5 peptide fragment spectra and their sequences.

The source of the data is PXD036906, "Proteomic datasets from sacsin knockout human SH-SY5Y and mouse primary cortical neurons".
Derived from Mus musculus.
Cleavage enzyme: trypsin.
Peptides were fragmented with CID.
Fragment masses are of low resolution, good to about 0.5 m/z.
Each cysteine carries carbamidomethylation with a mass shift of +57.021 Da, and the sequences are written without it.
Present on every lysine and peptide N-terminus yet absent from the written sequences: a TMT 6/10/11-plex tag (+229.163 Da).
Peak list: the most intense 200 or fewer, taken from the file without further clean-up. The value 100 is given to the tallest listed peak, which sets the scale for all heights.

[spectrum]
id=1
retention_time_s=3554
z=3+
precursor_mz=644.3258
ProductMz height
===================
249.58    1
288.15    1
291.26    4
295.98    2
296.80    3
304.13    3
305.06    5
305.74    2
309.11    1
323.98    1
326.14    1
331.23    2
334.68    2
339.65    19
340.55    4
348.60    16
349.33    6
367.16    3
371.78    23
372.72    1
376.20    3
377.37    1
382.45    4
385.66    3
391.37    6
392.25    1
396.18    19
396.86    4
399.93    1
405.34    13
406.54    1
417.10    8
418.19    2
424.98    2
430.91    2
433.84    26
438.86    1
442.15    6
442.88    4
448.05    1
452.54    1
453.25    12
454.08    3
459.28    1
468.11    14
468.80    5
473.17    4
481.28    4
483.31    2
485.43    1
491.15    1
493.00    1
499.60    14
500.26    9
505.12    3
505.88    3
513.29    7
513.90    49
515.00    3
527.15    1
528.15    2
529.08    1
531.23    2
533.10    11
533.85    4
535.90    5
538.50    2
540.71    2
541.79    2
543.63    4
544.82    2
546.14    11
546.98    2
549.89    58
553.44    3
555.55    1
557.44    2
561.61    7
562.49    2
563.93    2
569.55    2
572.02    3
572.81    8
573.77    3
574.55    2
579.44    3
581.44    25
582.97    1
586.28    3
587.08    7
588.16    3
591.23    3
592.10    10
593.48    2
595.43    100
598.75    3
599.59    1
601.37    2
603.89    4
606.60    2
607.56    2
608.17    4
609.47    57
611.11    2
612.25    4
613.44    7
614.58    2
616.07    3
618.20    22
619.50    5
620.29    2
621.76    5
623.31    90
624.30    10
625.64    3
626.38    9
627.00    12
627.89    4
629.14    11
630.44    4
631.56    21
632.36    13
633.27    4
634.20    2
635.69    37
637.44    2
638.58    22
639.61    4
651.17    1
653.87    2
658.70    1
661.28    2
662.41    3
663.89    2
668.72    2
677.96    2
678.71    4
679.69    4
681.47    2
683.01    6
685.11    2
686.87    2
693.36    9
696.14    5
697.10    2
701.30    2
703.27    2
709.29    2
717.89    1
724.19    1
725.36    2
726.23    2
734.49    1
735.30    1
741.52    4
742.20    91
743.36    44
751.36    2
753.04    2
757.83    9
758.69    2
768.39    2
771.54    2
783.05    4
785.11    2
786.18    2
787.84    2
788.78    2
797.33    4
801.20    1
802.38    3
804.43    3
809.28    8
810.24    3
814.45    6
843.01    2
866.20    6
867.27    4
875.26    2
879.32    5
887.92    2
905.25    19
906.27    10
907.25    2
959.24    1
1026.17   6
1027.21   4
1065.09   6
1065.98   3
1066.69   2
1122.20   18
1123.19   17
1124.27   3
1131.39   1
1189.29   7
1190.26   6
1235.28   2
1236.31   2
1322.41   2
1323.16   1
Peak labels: y2 (304.13), b4++ (348.60), b1 (367.16), y6++ (371.78), b5++ (405.34), y3 (417.10), y3 isotope (418.19), b6++ (433.84), y7++ or a2 (453.25), b7++ (513.90), y8++ (533.10), y4 (546.14), y4 isotope (546.98), b3-NH3 (592.10), b8++ (595.43), y10++ (618.20), b10++ (693.36), b4 (696.14), b4 isotope (697.10), y6 (742.20), y6 isotope (743.36), b11++ (757.83), b5 (809.28), b5 isotope (810.24), b6 (866.20), b6 isotope (867.27), y7 (905.25), y7 isotope (906.27), y9 (1122.20)
Peptide call: HNQSLGCYPVELER
Certainty: almost certain
Formula: C80[13C]4H132N23[15N]O26S | Taxon: Mus musculus

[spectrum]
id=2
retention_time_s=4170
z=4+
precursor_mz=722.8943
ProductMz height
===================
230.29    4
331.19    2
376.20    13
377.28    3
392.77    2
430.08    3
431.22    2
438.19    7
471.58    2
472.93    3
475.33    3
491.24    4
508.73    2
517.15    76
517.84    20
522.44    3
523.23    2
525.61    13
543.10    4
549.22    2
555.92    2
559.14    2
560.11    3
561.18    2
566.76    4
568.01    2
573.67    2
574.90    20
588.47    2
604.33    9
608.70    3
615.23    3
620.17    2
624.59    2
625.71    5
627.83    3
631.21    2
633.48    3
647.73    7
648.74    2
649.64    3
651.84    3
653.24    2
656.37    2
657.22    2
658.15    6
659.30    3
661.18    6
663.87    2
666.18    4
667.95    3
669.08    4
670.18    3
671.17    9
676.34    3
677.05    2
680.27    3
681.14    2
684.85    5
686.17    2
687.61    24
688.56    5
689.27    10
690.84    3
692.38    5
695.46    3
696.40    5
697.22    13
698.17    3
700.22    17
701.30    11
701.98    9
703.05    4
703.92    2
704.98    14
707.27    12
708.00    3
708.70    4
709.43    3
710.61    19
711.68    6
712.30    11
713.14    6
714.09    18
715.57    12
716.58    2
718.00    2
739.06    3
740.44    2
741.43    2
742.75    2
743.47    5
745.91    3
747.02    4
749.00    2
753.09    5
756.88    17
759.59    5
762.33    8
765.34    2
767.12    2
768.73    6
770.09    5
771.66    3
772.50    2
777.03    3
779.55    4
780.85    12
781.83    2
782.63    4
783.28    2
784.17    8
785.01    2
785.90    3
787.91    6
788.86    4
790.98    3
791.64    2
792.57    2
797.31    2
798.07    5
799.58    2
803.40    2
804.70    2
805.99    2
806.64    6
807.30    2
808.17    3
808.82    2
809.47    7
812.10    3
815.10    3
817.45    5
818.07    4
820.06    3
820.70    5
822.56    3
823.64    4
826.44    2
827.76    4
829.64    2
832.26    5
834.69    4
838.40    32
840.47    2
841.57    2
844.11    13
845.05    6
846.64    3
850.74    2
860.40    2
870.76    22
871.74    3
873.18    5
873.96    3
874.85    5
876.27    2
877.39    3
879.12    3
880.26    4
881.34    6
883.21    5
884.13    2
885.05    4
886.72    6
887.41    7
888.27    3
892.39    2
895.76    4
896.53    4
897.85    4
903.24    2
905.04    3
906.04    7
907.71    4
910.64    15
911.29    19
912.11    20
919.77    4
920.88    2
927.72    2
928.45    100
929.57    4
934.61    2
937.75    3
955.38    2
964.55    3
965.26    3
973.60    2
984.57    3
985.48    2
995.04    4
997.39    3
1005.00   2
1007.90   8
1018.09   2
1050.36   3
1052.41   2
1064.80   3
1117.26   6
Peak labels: y1 (376.20), y1 isotope (377.28), y6++ (517.15), y7++ (574.90), y3 (604.33), b4 (671.17), b11++ (756.88), b19+++ or y19-H2O+++ (838.40), b14++ (928.45)
Peptide call: EAIQLVNTREEVEDLCRLDK
Certainty: almost certain
Formula: C117[13C]8H212N32[15N]2O41S | Taxon: Mus musculus

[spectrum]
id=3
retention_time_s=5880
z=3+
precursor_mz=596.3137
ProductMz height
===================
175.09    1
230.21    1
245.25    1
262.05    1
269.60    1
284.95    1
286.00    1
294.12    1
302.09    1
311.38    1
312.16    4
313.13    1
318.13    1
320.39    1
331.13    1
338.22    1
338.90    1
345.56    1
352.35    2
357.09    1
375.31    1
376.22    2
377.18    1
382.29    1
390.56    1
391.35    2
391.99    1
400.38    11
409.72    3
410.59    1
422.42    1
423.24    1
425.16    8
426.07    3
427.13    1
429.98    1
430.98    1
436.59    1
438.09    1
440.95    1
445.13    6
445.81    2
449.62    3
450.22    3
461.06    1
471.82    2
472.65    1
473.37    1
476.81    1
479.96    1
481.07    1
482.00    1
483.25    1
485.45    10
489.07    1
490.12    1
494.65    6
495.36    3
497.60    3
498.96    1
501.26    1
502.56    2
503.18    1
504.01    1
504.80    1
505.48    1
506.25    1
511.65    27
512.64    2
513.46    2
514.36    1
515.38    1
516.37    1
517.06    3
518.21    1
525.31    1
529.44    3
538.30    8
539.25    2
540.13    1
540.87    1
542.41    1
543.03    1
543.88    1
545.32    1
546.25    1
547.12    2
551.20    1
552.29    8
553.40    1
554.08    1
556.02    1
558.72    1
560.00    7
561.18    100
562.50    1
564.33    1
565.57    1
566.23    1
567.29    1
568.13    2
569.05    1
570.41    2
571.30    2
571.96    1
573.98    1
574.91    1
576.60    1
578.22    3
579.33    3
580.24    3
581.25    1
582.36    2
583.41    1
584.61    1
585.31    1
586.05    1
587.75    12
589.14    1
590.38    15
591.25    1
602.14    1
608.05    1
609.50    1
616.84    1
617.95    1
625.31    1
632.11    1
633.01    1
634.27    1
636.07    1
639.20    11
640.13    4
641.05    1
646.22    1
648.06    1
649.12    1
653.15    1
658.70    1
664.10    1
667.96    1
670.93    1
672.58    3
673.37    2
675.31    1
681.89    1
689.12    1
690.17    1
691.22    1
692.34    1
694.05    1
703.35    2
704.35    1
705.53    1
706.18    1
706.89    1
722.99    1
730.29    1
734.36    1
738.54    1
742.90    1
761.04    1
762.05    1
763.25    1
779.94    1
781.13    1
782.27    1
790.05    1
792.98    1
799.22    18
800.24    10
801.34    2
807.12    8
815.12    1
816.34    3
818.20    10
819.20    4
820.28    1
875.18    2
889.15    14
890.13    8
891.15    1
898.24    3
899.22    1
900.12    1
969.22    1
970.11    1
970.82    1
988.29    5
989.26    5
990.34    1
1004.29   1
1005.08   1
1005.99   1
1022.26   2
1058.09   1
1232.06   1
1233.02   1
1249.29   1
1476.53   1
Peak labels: y2 (312.16), y6++ (400.38), y3 (425.16), y3 isotope (426.07), y7++ (449.62), y8++ or b6-H2O++ (485.45), b6++ (494.65), b2 (517.06), b2 isotope (518.21), y4 (538.30), y4 isotope (539.25), precursor-H2O+++ (590.38), y5 (639.20), y5 isotope (640.13), b3 (703.35), b3 isotope (704.35), y6 (799.22), b4 (818.20), b4 isotope (819.20), b5 (889.15), b5 isotope (890.13), y7 (898.24), y7 isotope (899.22), b6 (988.29)
Peptide call: TWWDAVCTLIHR
Certainty: almost certain
Formula: C79[13C]4H124N21[15N]O20S | Taxon: Mus musculus

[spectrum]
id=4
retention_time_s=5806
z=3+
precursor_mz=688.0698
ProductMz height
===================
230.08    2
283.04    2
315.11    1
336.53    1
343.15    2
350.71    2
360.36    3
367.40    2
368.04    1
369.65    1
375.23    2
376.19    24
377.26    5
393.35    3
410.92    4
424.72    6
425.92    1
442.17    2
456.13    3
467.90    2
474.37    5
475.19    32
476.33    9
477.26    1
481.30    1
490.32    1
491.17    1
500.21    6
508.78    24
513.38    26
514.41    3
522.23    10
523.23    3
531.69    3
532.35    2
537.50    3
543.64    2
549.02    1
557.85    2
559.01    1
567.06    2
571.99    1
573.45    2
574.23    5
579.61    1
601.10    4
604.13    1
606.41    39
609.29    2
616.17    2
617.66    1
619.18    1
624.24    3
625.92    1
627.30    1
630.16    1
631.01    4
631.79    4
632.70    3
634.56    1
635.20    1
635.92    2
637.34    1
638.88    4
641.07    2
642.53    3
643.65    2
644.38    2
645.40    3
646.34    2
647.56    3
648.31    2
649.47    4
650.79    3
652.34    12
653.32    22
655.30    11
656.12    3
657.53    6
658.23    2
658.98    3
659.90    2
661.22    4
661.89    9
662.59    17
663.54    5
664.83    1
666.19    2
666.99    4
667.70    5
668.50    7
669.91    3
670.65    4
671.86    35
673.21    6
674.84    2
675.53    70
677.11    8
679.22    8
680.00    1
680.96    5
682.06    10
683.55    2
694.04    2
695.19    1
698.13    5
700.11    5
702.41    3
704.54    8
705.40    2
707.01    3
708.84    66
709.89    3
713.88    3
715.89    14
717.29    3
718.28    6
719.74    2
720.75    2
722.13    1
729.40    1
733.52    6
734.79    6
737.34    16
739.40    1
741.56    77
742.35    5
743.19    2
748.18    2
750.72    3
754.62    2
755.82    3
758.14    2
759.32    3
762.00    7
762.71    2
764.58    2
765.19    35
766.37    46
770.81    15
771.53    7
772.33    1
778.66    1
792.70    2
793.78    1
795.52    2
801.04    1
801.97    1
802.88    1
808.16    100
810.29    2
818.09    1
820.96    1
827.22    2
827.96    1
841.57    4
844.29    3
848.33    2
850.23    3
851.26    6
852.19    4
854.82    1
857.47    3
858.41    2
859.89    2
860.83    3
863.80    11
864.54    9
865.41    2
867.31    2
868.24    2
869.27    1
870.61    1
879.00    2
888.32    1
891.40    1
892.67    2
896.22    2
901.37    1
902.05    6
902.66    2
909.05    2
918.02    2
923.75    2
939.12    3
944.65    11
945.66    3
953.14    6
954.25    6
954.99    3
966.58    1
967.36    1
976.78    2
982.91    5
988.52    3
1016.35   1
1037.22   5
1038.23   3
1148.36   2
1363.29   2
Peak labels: y6++ (376.19), b5++ (513.38), y4 (522.23), y4 isotope (523.23), b7++ (606.41), y12++ (682.06), b10++ (770.81), b13++ (944.65)
Peptide call: LKPIDADTIDIYAR
Certainty: highly likely
Formula: C88[13C]8H158N20[15N]2O27 | Taxon: Mus musculus

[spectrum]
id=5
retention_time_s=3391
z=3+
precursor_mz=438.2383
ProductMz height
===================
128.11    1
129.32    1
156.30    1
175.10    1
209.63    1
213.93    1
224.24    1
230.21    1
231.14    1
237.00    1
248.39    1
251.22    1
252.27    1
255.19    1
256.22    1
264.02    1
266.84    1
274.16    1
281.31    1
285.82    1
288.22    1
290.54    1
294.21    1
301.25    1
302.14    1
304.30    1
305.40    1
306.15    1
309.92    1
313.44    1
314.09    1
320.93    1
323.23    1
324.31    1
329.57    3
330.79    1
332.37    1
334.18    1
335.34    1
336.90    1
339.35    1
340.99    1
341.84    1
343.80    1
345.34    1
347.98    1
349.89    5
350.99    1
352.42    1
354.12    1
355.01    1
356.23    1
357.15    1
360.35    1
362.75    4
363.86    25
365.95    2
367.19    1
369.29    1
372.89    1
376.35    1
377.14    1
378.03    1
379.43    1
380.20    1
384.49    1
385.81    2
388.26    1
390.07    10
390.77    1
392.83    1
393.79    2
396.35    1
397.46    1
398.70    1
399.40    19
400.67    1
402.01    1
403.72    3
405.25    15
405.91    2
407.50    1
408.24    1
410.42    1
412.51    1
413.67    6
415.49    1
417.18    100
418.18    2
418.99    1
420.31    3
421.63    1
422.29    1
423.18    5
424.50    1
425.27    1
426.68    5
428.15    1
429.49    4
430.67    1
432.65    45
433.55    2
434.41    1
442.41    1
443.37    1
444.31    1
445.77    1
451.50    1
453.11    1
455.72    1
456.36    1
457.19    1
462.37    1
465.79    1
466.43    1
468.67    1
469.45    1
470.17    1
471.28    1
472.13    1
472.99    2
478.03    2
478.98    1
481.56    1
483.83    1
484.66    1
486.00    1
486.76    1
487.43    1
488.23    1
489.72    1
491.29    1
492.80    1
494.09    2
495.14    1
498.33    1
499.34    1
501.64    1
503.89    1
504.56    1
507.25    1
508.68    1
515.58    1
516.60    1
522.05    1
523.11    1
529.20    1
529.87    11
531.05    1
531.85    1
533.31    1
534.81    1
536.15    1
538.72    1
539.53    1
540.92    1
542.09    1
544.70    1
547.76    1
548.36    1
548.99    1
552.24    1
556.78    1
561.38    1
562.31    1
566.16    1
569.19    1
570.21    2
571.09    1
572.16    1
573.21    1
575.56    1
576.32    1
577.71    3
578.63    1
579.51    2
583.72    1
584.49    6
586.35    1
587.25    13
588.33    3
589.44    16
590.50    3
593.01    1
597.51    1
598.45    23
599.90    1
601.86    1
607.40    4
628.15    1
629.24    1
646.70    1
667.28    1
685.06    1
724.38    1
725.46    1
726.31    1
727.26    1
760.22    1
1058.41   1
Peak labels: b1 (329.57), y6++ (362.75), b4++ (363.86), b8+++ (399.40), b2 (426.68), precursor-H2O+++ (432.65), b7++ (529.87), y5 (587.25), y5 isotope (588.33), b3 (589.44), b3 isotope (590.50), b8++ (598.45)
Peptide call: VPYHFANHV
Certainty: almost certain
Formula: C60[13C]4H90N15[15N]O14 | Taxon: Mus musculus